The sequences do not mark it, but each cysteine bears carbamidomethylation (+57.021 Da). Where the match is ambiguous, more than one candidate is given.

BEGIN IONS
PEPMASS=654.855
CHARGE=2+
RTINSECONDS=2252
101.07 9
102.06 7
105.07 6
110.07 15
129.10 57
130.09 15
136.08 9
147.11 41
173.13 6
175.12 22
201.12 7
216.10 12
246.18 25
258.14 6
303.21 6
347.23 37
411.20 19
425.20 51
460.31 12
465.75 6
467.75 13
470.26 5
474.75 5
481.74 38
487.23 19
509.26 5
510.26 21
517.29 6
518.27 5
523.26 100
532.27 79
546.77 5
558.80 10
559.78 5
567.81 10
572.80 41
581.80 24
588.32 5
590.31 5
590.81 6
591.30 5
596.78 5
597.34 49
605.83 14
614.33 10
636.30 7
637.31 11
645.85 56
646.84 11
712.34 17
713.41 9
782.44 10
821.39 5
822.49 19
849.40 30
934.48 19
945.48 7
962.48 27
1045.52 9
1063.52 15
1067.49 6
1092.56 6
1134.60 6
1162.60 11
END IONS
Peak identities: 102.06 immonium E; 129.10 y_1-H2O; 130.09 y_1-NH3; 147.11 y_1; 258.14 b_2; 347.23 y_3; 425.20 b_7++; 460.31 y_4; 481.74 b_8++; 572.80 b_10-H2O++; 581.80 b_10++; 590.81 y_10++; 645.85 parent-H2O++; 849.40 b_7; 934.48 a_8; 962.48 b_8; 1134.60 a_10; 1162.60 b_10
Call: KEFEISN[+0.9840]LISK, low
Precursor neutral mass: 1307.695 Da

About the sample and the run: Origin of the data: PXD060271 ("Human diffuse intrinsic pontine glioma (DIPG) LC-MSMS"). The biological material was derived from Homo sapiens. The proteins had been digested by trypsin. Fragmentation: HCD; instrument: Q Exactive HF.